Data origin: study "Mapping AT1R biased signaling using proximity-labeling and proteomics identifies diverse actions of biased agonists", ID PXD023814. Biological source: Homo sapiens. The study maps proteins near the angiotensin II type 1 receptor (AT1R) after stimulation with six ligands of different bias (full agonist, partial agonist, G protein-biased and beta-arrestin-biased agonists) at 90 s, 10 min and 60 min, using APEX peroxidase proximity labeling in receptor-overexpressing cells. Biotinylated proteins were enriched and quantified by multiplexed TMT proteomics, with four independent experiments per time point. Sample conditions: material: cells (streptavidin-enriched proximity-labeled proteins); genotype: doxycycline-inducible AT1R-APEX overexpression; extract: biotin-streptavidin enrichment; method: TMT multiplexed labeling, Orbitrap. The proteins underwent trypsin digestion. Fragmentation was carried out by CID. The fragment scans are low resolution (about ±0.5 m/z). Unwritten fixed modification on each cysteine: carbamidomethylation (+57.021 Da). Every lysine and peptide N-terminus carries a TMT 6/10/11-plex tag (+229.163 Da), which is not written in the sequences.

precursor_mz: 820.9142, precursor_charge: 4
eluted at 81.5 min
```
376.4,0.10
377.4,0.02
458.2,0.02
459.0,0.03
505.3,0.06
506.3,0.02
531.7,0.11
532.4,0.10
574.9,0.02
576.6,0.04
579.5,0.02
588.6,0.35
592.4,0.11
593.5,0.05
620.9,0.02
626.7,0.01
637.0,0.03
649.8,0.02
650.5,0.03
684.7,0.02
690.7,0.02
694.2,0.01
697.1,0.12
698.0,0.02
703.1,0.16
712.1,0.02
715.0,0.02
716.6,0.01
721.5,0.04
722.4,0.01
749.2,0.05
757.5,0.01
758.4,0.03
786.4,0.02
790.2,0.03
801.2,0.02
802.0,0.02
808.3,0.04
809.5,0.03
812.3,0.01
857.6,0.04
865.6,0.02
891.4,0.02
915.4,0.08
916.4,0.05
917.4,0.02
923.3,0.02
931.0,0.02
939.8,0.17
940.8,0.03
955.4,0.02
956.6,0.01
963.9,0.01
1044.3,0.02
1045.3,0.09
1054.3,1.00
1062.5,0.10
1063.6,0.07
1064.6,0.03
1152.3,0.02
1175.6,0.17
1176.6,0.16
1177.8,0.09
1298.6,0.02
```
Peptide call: ELENAEFIPMPDSPSPLSAAFSESEK (0.99)
Elemental formula: C140[13C]8H228N30[15N]2O49S; Bond coverage: 10 of 25; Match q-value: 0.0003; Order not fixed by the main ion series: E1-A5, P9-M10, P11-S13, P14-S22
Peak identities: 376.4 = y1; 505.3 = y2; 592.4 = y3; 721.5 = y4; 790.2 = y13(2+); 939.8 = y16(2+); 786.4 = b5; 915.4 = b6; 1062.5 = b7; 531.7 = b7(2+); 1175.6 = b8; 588.6 = b8(2+); 758.4 = a5; 377.4 = y1+i; 506.3 = y2+i; 593.5 = y3+i; 722.4 = y4+i; 916.4 = b6+i; 1063.6 = b7+i